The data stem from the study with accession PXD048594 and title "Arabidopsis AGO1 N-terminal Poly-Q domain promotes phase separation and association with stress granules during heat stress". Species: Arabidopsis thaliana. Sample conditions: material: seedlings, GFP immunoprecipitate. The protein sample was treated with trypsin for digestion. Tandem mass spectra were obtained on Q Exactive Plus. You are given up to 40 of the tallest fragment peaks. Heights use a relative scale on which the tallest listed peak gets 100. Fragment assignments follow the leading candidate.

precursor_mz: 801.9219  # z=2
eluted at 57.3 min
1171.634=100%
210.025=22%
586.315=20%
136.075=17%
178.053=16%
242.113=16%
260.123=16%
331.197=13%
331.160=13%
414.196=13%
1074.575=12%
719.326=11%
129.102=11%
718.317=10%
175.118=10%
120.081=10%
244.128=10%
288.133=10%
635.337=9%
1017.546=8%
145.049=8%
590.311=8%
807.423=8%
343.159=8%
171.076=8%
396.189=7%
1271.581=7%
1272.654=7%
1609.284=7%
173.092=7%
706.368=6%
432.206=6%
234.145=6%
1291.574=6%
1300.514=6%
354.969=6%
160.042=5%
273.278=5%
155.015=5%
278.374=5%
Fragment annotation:
- y2, 234.145
- y6, 635.337
- y7, 706.368
- y8, 807.423
- y10, 1017.546
- y11, 1074.575
- y12, 1171.634
- y12++, 586.315
- y13, 1272.654
- b3, 260.123
- b4, 331.160
- b5, 432.206
- y1-H2O, 129.102
- b2-H2O, 171.076
- b3-H2O, 242.113
- b5-H2O, 414.196
- int(TA), 173.092
- int(TAA), 244.128
Hits:
1. STAATPGPITATATQSK: high, 99%
PTMs: none; Molecular formula: C67H115N19O26; Precursor error: +2.0 ppm; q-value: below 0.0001; Observed mass: 1601.829 Da; Residues the ladder does not order: S1-A3, P8-I9, T12-Q15, S16-K17